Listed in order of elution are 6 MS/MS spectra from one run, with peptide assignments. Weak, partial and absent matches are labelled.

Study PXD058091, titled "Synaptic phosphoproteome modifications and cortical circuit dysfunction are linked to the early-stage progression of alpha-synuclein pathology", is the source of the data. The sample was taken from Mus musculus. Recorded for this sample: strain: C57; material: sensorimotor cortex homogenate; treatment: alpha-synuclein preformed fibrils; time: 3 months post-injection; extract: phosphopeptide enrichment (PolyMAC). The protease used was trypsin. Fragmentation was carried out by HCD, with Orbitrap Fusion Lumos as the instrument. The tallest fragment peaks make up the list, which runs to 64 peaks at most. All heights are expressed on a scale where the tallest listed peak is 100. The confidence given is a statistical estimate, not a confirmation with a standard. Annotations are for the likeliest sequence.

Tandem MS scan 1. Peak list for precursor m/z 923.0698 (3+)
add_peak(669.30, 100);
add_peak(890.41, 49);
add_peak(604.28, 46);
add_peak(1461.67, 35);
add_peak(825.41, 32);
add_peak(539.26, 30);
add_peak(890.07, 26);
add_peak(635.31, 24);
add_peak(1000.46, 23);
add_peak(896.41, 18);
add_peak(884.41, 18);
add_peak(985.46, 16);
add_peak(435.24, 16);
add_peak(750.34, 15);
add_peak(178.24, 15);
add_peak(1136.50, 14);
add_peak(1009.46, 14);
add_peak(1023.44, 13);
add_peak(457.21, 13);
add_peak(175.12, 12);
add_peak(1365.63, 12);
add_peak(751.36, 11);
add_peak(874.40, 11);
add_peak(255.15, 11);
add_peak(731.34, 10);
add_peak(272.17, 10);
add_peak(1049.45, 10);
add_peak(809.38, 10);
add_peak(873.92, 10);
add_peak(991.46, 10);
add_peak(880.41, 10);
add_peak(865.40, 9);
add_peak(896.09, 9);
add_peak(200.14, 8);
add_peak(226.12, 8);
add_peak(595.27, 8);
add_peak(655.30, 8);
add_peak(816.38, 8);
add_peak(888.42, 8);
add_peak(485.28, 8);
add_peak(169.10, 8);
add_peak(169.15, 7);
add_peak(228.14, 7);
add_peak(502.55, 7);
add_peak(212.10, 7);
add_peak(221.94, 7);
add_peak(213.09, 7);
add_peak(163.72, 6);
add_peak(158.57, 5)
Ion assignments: 175.12 (y1 +R) | 272.17 (y2 +P) | 435.24 (y3 +Y) | 635.31 (y5 +AE) | 750.34 (y6 +D) | 1023.44 (y9 +SAD) | 1136.50 (y10 +L) | 1461.67 (y13 +PPM) | 731.34 (y13²⁺) | 1049.45 (y18²⁺) | 255.15 (y2-NH3) | 809.38 (y15-H3PO4²⁺) | 1000.46 (y18-H3PO4²⁺) | 890.41 (precursor-H3PO4³⁺)
Peptide call: GNAPSQDPERSS(ph)PPMLSADDAEYPR
Probability: 0.55
Close rivals: GNAPS(ph)QDPERSSPPMLSADDAEYPR [0.20]; GNAPSQDPERS(ph)SPPMLSADDAEYPR [0.10]
The fragments leave the site open.

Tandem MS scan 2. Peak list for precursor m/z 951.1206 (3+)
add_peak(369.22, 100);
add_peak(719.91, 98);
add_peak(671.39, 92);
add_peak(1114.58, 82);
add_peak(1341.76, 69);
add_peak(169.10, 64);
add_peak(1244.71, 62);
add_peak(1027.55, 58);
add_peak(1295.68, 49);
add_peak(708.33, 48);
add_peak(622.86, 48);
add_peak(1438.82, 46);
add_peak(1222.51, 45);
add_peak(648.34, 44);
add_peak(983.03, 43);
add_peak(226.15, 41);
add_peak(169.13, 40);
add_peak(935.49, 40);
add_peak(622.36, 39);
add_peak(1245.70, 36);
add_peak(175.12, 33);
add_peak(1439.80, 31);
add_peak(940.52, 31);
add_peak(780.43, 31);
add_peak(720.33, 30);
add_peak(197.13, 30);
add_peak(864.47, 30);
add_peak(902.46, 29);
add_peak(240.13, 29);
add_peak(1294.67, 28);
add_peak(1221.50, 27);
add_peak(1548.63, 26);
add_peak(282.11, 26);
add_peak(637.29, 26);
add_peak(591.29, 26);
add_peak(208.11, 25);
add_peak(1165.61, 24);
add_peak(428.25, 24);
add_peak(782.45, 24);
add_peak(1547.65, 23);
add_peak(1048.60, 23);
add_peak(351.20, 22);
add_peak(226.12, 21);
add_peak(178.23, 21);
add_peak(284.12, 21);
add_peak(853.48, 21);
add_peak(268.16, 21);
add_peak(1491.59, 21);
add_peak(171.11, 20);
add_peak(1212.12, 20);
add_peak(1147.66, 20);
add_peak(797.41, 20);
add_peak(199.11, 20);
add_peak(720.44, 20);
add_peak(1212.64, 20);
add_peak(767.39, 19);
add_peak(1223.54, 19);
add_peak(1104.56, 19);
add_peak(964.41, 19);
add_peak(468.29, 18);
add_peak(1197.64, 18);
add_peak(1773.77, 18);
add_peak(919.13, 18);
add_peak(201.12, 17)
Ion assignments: 175.12 (y1 +R) | 369.22 (y3 +PP) | 468.29 (y4 +V) | 782.45 (y7 +SNI) | 853.48 (y8 +A) | 940.52 (y9 +S) | 1027.55 (y10 +S) | 1114.58 (y11 +S) | 983.03 (y20²⁺) | 171.11 (b2 +AV) | 240.13 (b3-H2O)
Peptide call: AVSS(ph)PPTS(ph)PRPGSAATISSSASNIVPPR
Probability: 0.45
Close rivals: AVS(ph)SPPTS(ph)PRPGSAATISSSASNIVPPR [0.25]; AVS(ph)S(ph)PPTSPRPGSAATISSSASNIVPPR [0.10]; AVSSPPT(ph)S(ph)PRPGSAATISSSASNIVPPR [0.05]
The fragments leave the site open.

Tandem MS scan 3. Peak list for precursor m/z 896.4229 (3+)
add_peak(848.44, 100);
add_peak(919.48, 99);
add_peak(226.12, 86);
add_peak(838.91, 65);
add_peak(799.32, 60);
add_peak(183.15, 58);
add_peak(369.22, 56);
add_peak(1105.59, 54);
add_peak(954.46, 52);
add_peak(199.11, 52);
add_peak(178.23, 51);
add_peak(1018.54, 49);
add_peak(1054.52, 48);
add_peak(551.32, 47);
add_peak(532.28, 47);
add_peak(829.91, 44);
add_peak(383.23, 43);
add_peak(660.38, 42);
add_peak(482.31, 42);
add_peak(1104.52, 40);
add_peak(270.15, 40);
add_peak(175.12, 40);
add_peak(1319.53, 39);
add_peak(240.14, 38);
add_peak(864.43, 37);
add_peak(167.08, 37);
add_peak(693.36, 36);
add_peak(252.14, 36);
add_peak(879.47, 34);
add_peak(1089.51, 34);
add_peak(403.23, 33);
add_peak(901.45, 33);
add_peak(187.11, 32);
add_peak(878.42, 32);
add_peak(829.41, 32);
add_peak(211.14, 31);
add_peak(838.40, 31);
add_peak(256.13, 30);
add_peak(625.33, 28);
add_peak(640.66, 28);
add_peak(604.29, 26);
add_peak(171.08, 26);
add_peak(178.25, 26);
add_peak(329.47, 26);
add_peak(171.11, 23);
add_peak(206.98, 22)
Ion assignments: 403.23 (y4) | 532.28 (y5 +E) | 660.38 (y6 +K) | 919.48 (y8 +MQ) | 1018.54 (y9 +V) | 1105.59 (y10 +S) | 838.40 (y15²⁺) | 211.14 (b2 +LP) | 383.23 (b4 +TA) | 901.45 (y8-H2O) | 829.41 (y15-H2O²⁺) | 829.91 (y15-NH3²⁺) | 954.46 (y17-H3PO4²⁺) | 1054.52 (y19-H3PO4²⁺) | 551.32 (b6-H2O) | 183.15 (a2) | 252.14 (internal PTA-H2O) | 270.15 (internal PTA) | 369.22 (internal PTAV)
Peptide call: LPTAVSLYS(ph)PTDEQSVMQKEGAQK
Probability: 0.80
Close rivals: LPTAVSLYSPT(ph)DEQSVMQKEGAQK [0.05]
The fragments leave the site open.

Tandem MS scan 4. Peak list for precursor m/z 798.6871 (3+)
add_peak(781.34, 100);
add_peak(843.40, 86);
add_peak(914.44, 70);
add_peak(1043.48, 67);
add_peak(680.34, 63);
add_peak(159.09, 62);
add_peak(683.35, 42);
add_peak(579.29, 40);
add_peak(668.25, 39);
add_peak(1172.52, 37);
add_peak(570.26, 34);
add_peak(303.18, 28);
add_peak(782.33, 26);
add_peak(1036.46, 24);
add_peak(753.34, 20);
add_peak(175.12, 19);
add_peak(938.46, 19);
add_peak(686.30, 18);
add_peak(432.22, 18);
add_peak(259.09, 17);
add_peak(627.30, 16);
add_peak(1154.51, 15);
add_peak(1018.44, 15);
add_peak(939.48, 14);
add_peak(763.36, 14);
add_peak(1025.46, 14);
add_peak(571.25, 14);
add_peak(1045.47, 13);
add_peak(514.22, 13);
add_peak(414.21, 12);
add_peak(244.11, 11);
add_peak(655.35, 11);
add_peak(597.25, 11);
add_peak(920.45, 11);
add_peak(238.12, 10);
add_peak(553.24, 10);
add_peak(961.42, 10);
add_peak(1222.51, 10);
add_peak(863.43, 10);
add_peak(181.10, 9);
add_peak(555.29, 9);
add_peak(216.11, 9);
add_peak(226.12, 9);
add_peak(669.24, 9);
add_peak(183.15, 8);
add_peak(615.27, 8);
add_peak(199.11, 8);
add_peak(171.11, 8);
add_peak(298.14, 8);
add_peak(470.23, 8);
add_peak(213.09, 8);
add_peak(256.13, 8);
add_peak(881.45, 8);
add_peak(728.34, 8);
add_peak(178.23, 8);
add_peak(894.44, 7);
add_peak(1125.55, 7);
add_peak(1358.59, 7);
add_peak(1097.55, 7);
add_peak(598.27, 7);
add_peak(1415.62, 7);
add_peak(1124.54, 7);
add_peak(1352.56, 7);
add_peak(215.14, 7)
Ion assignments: 175.12 (y1 +R) | 303.18 (y3 +GA) | 432.22 (y4 +E) | 579.29 (y5 +F) | 680.34 (y6 +T) | 843.40 (y7 +Y) | 914.44 (y8 +A) | 1043.48 (y9 +E) | 1172.52 (y10 +E) | 1358.59 (y11 +W) | 1415.62 (y12 +G) | 1222.51 (b10) | 1025.46 (y9-H2O) | 1154.51 (y10-H2O) | 570.26 (b5-H3PO4) | 683.35 (b6-H3PO4) | 881.45 (b8-H3PO4) | 961.42 (b8-H2O) | 938.46 (b9-H3PO4) | 1018.44 (b9-H2O) | 627.30 (b11-H3PO4²⁺) | 171.11 (internal PT-CO) | 181.10 (internal PT-H2O) | 199.11 (internal PT) | 216.11 (internal GW-CO) | 238.12 (internal PTG-H2O) | 244.11 (internal GW) | 256.13 (internal PTG) | 259.09 (internal EE) | 571.25 (internal PTGWE) | 159.09 (W immonium)
Peptide call: RQS(ph)TDLPTGWEEAYTFEGAR
Probability: 0.70
Close rivals: RQST(ph)DLPTGWEEAYTFEGAR [0.30]
The fragments leave the site open.

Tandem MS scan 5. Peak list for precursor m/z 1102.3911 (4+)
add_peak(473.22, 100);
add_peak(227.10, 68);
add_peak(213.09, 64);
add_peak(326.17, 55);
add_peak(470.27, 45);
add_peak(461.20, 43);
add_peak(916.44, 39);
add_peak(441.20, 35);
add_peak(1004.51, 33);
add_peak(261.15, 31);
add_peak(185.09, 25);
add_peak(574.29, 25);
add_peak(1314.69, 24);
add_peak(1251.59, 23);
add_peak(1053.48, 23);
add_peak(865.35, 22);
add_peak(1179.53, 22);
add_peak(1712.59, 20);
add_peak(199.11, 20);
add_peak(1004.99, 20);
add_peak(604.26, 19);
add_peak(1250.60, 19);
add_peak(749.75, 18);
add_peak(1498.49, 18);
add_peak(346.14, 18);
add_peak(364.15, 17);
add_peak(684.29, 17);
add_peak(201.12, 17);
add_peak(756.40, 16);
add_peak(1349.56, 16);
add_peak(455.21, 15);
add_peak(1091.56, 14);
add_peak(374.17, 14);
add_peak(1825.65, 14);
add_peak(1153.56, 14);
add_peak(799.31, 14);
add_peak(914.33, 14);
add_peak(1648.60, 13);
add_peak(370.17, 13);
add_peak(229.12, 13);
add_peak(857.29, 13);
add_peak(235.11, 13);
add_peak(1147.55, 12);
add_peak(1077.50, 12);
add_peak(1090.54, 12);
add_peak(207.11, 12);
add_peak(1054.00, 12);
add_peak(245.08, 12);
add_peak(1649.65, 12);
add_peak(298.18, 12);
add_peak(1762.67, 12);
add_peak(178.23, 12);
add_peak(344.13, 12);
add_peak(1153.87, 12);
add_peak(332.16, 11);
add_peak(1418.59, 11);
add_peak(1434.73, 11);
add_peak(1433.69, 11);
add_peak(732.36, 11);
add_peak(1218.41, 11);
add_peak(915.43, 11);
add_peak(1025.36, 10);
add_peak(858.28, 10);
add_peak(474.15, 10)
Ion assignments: 261.15 (y2 +LE) | 473.22 (y4 +PD) | 604.26 (y5 +M) | 732.36 (y6 +K) | 235.11 (b2 +FS) | 364.15 (b3 +E) | 1025.36 (b8) | 1498.49 (b13) | 749.75 (b13²⁺) | 1712.59 (b15 +VD) | 455.21 (y4-H2O) | 346.14 (b3-H2O) | 1648.60 (b15-CH4SO) | 207.11 (a2) | 326.17 (internal DLP) | 344.13 (internal MPD) | 441.20 (internal PEVD)
Peptide call: FSEMMDHM(ox)GGDEDVDLPEVDGADDDS(ph)QDS(ph)DDEKMPDLE
Probability: 0.45
Close rivals: FSEMM(ox)DHMGGDEDVDLPEVDGADDDS(ph)QDS(ph)DDEKMPDLE [0.30]; FSEM(ox)MDHMGGDEDVDLPEVDGADDDS(ph)QDS(ph)DDEKMPDLE [0.15]
The fragments leave the site open.

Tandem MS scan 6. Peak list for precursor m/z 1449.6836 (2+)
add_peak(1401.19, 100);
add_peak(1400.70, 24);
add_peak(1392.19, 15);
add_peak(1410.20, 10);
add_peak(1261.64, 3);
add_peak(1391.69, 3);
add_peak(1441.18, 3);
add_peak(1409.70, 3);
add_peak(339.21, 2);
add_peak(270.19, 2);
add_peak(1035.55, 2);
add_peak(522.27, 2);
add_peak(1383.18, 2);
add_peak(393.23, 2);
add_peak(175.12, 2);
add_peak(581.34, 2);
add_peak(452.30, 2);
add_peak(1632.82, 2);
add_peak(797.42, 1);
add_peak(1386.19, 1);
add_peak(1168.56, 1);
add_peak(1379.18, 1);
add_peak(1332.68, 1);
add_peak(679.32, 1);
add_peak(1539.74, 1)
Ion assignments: 175.12 (y1 +R) | 393.23 (y3 +AF) | 522.27 (y4 +E) | 1035.55 (y9) | 1261.64 (y11 +PE) | 1332.68 (y12 +A) | 1632.82 (y16) | 270.19 (b2 +RL) | 679.32 (b5 +S(ph)LE) | 339.21 (b3-H3PO4) | 452.30 (b4-H3PO4) | 581.34 (b5-H3PO4) | 797.42 (b7-H3PO4) | 1168.56 (b11-H3PO4) | 1539.74 (b16-H3PO4) | 1400.70 (precursor-H3PO4²⁺) | 1441.18 (precursor-NH3²⁺)
Peptide call: RLS(ph)LESEGANEGATAAPELSALEEAFR
Probability: 0.90